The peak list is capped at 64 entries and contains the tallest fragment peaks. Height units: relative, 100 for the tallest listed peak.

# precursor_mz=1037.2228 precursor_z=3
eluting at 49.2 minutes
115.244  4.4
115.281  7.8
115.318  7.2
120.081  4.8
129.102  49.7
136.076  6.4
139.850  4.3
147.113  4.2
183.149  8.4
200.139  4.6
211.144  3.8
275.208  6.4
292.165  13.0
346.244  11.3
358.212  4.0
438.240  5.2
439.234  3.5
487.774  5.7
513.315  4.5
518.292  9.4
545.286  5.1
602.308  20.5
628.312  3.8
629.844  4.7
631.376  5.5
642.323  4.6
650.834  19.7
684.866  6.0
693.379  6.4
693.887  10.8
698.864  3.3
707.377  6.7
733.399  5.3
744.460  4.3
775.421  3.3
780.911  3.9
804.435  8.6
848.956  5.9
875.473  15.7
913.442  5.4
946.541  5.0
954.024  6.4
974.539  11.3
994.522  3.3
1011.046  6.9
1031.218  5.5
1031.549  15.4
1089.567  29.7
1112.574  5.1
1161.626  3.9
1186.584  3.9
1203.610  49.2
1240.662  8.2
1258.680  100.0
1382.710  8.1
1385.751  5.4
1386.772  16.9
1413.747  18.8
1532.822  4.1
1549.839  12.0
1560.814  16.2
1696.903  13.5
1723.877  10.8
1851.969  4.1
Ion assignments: 147.113 y1 +K, 275.208 y2 +K, 346.244 y3 +A, 518.292 y5 +GD, 631.376 y6 +L, 744.460 y7 +L, 946.541 y9 +AM, 1161.626 y11 +NT, 1258.680 y12 +P, 629.844 y12^2, 1386.772 y13 +K, 693.887 y13^2, 1549.839 y14 +Y, 775.421 y14^2, 1696.903 y15 +F, 848.956 y15^2, 954.024 y17^2 +PI, 1011.046 y18^2 +N, 513.315 b5, 733.399 b7 +GY, 804.435 b8 +A, 875.473 b9 +A, 438.240 b9^2, 974.539 b10 +V, 487.774 b10^2, 1089.567 b11 +D, 545.286 b11^2, 1203.610 b12 +N, 602.308 b12^2, 650.834 b13^2 +P, 1413.747 b14 +I, 707.377 b14^2, 1560.814 b15 +F, 780.911 b15^2, 1723.877 b16 +Y, 1851.969 b17 +K, 1382.710 b26^2, 129.102 y1-H2O, 1240.662 y12-H2O, 1532.822 y14-NH3, 1186.584 b12-NH3, 642.323 b13-NH3^2, 698.864 b14-NH3^2, 1385.751 a14, 1031.218 p-H2O^3, 1031.549 p-NH3^3, 183.149 internal-PI-CO, 200.139 internal-AK, 211.144 internal-PI, 292.165 internal-YK, 358.212 internal-PIF, 439.234 internal-FYK, 628.312 internal-PNTAML, 120.081 imm. F, 136.076 imm. Y
Proposed peptide: RSLGVGYAAVDNPIFYKPNTAMLLGDAKK - confident, 99%
Formula: C141H225N37O40S
Calculated monoisotopic mass: 3108.6430 Da
Precursor error: +1.1 ppm
Share of listed intensity explained: 93%
Cleavages seen: 20 of 28
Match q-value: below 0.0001
From protein: NAD(P) transhydrogenase, mitochondrial (NNT, Q13423)
Neutral mass: 3108.647 Da
Residues the ladder does not order: R1-V5, G6-Y7, N19-T20, A21-M22, G25-D26

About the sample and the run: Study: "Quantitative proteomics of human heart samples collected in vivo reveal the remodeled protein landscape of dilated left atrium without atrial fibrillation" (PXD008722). The origin of the sample is Homo sapiens. Sample details: material: right atrium biopsy; clinical group: mitral valve regurgitation; fraction: 6. Protein cleavage by trypsin. Instrument: Q Exactive (fragmentation by HCD).